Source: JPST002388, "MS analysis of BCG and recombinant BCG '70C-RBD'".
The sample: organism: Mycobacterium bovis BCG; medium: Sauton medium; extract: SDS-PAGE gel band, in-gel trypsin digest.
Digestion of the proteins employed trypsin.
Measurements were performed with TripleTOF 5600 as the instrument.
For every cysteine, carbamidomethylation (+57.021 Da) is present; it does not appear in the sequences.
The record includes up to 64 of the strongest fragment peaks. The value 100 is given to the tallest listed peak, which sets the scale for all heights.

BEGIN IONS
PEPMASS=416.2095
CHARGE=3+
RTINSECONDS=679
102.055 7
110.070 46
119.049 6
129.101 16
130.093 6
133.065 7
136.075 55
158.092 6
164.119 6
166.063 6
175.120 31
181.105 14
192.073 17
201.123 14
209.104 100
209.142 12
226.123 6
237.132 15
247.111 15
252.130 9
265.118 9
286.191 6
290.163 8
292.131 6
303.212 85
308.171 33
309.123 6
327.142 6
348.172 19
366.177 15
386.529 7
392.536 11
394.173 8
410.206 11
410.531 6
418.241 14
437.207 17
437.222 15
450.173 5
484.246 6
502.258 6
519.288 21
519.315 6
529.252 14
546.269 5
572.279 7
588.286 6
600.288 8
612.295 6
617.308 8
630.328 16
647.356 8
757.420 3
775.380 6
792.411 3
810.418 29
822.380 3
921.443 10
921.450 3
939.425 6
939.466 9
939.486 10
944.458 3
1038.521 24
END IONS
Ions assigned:
* 175.120 = y1 +R
* 303.212 = y2 +K
* 418.241 = y3 +D
* 519.288 = y4 +T
* 647.356 = y5 +Q
* 810.418 = y6 +Y
* 939.466 = y7 +E
* 1038.521 = y8 +V
* 588.286 = y9^2 +H
* 392.536 = y9^3
* 209.104 = b2 +AH
* 308.171 = b3 +V
* 437.222 = b4 +E
* 600.288 = b5 +Y
* 158.092 = y1-NH3
* 286.191 = y2-NH3
* 502.258 = y4-NH3
* 630.328 = y5-NH3
* 792.411 = y6-H2O
* 921.443 = y7-H2O
* 290.163 = b3-H2O
* 181.105 = a2
* 572.279 = a5
* 410.206 = p-H2O^3
* 410.531 = p-NH3^3
* 209.142 = int(HV-CO)
* 237.132 = int(HV)
* 292.131 = int(YQ)
* 348.172 = int(HVE-H2O)
* 366.177 = int(HVE)
* 102.055 = E immonium
* 110.070 = H immonium
* 136.075 = Y immonium
Candidate sequences:
- AHVEYQTDKR (confident)
Formula: C53H83N17O18 | Monoisotopic mass: 1245.6102 Da | Mass error: -2.8 ppm | Intensity explained: 73% | Specificity: one end was not made by the enzyme